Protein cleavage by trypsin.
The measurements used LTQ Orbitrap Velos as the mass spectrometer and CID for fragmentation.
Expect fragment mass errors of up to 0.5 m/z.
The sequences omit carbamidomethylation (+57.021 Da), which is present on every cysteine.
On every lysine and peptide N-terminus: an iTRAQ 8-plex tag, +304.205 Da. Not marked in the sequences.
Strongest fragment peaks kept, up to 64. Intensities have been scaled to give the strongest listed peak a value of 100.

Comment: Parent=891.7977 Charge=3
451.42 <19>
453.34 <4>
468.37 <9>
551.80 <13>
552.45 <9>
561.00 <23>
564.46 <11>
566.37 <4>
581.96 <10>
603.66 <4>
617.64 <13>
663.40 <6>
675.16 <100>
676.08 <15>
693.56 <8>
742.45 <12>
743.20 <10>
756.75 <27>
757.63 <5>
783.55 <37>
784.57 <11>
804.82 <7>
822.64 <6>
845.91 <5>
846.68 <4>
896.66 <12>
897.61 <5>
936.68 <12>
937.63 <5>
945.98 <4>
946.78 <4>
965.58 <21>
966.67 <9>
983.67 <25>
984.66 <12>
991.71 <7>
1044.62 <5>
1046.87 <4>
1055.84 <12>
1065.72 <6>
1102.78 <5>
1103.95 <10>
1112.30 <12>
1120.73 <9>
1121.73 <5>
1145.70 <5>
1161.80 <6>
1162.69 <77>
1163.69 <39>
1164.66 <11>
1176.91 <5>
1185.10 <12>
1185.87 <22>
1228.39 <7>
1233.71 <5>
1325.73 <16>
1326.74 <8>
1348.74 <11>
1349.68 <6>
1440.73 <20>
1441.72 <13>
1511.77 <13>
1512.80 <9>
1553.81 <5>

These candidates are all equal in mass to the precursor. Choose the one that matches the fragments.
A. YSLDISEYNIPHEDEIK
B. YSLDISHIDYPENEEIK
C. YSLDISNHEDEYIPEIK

Answer: B

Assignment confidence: near certain
Fragment ions: y1 451.42 | b1 468.37 | b7^2 561.00 | y2 564.46 | y7^2 581.96 | b8^2 617.64 | y8^2 663.40 | b9^2 675.16 | y3 693.56 | b10^2 756.75 | b4 783.55 | b4 13C 784.57 | y4 822.64 | y11^2 845.91 | b5 896.66 | b5 13C 897.61 | y5 936.68 | y5 13C 937.63 | y13^2 945.98 | b6-H2O 965.58 | b6-H2O 13C 966.67 | b6 983.67 | b6 13C 984.66 | b15^2 1055.84 | y6 1065.72 | b16^2 1112.30 | b7 1120.73 | b7 13C 1121.73 | y7-NH3 1145.70 | y7 1162.69 | y7 13C 1163.69 | b8 1233.71 | y8 1325.73 | y8 13C 1326.74 | b9 1348.74 | b9 13C 1349.68 | y9 1440.73 | y9 13C 1441.72 | b10 1511.77 | b10 13C 1512.80 | y10 1553.81